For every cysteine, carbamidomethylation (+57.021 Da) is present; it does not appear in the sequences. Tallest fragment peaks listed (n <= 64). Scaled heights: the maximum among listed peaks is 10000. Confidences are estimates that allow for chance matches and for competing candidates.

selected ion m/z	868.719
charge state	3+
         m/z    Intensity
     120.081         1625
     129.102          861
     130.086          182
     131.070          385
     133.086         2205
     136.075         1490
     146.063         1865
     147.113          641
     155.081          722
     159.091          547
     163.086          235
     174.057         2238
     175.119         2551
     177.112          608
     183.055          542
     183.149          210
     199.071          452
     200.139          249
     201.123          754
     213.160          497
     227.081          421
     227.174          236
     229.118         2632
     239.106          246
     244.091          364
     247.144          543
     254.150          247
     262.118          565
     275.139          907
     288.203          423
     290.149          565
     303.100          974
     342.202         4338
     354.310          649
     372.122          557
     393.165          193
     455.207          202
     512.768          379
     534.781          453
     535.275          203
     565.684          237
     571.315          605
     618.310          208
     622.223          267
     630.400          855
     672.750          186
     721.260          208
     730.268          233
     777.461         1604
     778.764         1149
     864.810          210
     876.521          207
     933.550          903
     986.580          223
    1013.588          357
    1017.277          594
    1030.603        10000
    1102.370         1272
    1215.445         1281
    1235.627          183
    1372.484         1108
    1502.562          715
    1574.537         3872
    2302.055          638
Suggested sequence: MES[Phospho]AGDWCLIESDPGVFTQLIR (65%) or MESAGDWCLIES[Phospho]DPGVFTQLIR (5%)
The peaks do not settle the modification site.
Observed mass: 2603.135 Da
Peaks accounted for for the leading candidate: 120.08 is immonium F, 155.08 is int PG, 159.09 is immonium W, 175.12 is y(1)+, 227.17 is int LI, 244.09 is int AGD, 247.14 is int VF, 254.15 is int PGV, 288.20 is y(2)+, 630.40 is y(5)+, 777.46 is y(6)+, 876.52 is y(7)+, 933.55 is y(8)+, 1013.59 is y(9)-NH3+, 1017.28 is b(8)+, 1030.60 is y(9)+, 1372.48 is b(11)+, 1574.54 is b(13)+

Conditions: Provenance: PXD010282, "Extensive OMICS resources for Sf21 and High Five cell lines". Species listed for the study: Spodoptera frugiperda and Trichoplusia ni. Recorded for this sample: strain: Sf21; material: cells; extract: tryptic peptides, high pH reversed-phase prefractionated; method: MaxQuant Andromeda peak list, HCD FTMS. Digestion protease: trypsin. Processing: isotope clusters collapsed and converted to charge 1; other peaks left as measured.